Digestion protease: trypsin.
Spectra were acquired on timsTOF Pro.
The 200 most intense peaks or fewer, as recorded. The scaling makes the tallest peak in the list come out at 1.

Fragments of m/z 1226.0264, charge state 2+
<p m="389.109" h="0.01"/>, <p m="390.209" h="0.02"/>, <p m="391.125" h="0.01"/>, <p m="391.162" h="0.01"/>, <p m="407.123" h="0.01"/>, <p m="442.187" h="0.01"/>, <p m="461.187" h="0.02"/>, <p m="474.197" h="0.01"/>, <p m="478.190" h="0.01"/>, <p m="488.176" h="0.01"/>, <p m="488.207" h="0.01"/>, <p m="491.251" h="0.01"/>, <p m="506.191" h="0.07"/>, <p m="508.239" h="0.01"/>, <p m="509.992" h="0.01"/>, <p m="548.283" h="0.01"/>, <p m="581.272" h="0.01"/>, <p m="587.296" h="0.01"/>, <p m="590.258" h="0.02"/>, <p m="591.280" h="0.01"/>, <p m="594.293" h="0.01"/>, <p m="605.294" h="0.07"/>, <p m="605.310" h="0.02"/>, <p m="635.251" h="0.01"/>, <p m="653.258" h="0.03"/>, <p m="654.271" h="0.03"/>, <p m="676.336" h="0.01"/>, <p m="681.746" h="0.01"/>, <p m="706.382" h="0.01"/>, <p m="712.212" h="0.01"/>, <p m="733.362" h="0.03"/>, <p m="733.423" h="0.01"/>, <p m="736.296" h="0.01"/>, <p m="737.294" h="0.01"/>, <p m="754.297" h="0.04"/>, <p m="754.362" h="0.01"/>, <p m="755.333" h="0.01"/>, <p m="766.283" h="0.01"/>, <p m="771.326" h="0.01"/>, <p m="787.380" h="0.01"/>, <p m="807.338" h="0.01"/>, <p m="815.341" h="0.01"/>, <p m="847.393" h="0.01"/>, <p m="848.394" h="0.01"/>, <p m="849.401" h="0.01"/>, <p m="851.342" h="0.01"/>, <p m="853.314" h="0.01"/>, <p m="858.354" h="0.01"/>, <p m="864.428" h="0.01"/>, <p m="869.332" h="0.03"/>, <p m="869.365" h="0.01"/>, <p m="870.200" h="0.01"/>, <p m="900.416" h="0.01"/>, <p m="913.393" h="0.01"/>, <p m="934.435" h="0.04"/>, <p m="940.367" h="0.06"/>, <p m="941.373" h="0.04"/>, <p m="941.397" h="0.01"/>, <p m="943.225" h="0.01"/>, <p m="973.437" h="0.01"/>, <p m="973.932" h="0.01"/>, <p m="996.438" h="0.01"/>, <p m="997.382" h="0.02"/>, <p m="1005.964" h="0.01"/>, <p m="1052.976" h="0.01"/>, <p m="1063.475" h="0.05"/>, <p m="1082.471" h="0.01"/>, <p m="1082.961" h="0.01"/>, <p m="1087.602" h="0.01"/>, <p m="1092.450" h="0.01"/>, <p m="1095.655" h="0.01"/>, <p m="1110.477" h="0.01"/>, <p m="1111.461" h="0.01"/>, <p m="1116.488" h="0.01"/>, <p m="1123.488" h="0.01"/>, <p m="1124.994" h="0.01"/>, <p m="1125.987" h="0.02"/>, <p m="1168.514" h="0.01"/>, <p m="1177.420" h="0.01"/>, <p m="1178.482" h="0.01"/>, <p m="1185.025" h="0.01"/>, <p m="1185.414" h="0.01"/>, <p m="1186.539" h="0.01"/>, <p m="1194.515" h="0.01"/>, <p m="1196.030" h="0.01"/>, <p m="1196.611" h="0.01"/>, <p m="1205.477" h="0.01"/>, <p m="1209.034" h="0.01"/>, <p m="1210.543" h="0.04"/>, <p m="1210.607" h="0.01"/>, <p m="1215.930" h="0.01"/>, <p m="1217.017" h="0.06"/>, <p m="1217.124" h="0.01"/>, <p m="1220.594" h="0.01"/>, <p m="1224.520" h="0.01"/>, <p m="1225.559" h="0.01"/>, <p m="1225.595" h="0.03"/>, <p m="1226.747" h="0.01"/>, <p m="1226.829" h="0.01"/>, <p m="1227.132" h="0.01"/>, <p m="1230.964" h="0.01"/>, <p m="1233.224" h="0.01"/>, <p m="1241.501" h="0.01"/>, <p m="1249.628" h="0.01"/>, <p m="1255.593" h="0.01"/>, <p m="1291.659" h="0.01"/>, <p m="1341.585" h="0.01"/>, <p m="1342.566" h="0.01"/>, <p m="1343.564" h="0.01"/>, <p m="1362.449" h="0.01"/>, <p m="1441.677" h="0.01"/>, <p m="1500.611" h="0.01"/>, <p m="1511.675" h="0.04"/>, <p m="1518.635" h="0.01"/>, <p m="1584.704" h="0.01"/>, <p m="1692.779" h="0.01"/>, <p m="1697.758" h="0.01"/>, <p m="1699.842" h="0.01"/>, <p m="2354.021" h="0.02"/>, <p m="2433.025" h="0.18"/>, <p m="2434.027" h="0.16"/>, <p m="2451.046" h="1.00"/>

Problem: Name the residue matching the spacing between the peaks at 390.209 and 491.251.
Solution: A residue mass of 101.048, that of threonine (T), matches the observed gap of 101.042.

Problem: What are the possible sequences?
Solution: DSM[Oxidation]GVFTDAGLMFESNGAGGTNTR - near certain

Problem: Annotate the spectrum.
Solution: 389.109 [b4-H2O] | 390.209 [y3] | 391.162 [int. SM[Oxidation]GV] | 407.123 [b4] | 478.190 [int. FESN] | 488.176 [b5-H2O] | 491.251 [y4] | 506.191 [b5] | 548.283 [y5] | 587.296 [y6-H2O] | 605.294 [y6] | 635.251 [b6-H2O] | 653.258 [b6] | 676.336 [y7] | 733.362 [y8] | 736.296 [b7-H2O] | 737.294 [b7-H2O isotope] | 754.297 [b7] | 847.393 [y9] | 869.332 [b8] | 934.435 [y10] | 940.367 [b9] | 941.373 [b9 isotope] | 973.437 [y19++] | 973.932 [y19++ isotope] | 997.382 [b10] | 1063.475 [y11] | 1092.450 [b11-H2O] | 1110.477 [b11] | 1116.488 [y22-NH3++] | 1124.994 [y22++] | 1168.514 [y23++] | 1210.543 [y12] | 1217.017 [parent-H2O++] | 1241.501 [b12] | 1341.585 [y13] | 1511.675 [y15] | 1697.758 [y17] | 2451.046 [parent]

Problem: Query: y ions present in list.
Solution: y3, y4, y5, y6, y7, y8, y9, y10, y11, y12, y13, y15, y17, y19, y22 and y23.

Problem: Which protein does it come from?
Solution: Complement C3 (Q9YIB0, Cyprinus carpio), residues 621 to 644.

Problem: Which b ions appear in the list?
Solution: b4, b5, b6, b7, b8, b9, b10, b11 and b12.

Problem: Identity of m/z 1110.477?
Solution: m/z 1110.477 corresponds to b11, i.e. the first 11 residues (DSMGVFTDAGL), charge 1+.